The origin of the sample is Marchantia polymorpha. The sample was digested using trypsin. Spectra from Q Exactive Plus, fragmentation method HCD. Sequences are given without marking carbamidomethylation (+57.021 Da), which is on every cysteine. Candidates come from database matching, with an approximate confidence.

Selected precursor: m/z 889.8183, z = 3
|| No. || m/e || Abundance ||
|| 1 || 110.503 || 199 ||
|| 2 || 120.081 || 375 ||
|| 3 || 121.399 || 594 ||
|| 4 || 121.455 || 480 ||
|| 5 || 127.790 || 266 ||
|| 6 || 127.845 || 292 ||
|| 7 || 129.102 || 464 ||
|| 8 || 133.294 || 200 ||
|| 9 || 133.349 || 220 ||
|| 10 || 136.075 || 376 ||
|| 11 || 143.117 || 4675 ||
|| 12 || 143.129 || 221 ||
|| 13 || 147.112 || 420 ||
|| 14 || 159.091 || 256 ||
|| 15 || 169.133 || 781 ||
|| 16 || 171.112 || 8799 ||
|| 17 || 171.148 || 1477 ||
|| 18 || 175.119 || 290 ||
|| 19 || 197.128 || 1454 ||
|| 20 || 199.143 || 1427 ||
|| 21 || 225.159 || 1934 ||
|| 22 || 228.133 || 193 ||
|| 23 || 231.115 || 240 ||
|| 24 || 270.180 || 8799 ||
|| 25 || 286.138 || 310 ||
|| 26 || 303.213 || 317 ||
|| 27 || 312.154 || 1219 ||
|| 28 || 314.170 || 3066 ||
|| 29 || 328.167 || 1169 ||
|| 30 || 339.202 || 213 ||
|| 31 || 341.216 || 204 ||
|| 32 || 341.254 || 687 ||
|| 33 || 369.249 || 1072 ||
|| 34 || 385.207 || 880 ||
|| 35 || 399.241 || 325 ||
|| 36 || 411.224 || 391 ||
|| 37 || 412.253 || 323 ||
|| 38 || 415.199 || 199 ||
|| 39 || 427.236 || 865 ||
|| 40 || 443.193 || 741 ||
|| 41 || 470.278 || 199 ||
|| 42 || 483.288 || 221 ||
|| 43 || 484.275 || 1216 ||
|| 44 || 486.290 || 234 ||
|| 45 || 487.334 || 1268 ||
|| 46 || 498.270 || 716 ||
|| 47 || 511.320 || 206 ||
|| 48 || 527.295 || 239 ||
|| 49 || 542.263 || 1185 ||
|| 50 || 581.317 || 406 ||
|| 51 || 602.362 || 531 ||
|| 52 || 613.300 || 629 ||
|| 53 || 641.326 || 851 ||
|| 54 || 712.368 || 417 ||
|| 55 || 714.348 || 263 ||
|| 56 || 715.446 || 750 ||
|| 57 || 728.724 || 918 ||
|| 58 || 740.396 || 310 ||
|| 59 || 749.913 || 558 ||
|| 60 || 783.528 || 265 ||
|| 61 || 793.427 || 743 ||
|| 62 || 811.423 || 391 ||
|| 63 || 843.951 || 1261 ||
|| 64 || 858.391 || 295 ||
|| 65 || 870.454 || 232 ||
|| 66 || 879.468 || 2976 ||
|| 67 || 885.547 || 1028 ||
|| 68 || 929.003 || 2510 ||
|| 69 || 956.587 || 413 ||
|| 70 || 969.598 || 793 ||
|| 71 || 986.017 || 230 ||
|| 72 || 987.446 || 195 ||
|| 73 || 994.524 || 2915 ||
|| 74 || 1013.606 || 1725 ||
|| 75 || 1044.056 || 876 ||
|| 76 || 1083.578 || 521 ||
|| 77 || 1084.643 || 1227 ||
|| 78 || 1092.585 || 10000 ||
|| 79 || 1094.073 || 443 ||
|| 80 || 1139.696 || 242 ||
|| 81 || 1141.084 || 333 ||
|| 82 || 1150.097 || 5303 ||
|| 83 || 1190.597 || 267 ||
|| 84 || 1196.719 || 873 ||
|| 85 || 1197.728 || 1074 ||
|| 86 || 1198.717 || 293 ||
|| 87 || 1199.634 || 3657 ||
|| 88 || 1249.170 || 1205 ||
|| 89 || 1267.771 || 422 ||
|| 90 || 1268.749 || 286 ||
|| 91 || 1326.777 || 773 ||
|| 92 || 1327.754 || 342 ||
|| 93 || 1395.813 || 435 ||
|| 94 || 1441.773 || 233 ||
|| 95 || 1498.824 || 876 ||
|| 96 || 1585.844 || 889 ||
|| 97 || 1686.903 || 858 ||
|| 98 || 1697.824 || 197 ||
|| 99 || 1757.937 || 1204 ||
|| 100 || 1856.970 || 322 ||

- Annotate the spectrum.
  y1-18: 129.102
a2: 143.117
y1: 147.112
int PV-28: 169.133
b2: 171.112
int VV-28: 171.148
int PV: 197.128
int VV: 199.143
int VM: 231.115
b3: 270.180
y2: 303.213
int VDP: 312.154
int VVD: 314.170
int PVM: 328.167
a4: 341.254
b4: 369.249
int VVDP: 411.224
int PVMV: 427.236
int DPVM: 443.193
y9-17^2: 470.278
b5: 484.275
y4: 487.334
int PVMVA: 498.270
y5: 602.362
y6: 715.446
y15^2: 749.913
y16^2: 793.427
y17^2: 843.951
y18-18^2: 870.454
y18^2: 879.468
y8: 885.547
y19^2: 929.003
y9: 956.587
y20-17^2: 986.017
y20^2: 994.524
y10: 1013.606
y21^2: 1044.056
y22-18^2: 1083.578
y11: 1084.643
y22^2: 1092.585
y23-18^2: 1141.084
y23^2: 1150.097
y12: 1197.728
y24^2: 1199.634
y25^2: 1249.170
y13: 1326.777
y15: 1498.824
y16: 1585.844
y17: 1686.903
y18: 1757.937

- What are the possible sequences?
  AVVVDPVMVATSGDELAGAGILDALRK, 0.99

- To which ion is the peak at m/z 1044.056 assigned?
  Peak at m/z 1044.056, assigned y21^2: the last 21 residues (VMVATSGDELAGAGILDALRK), charge 2+.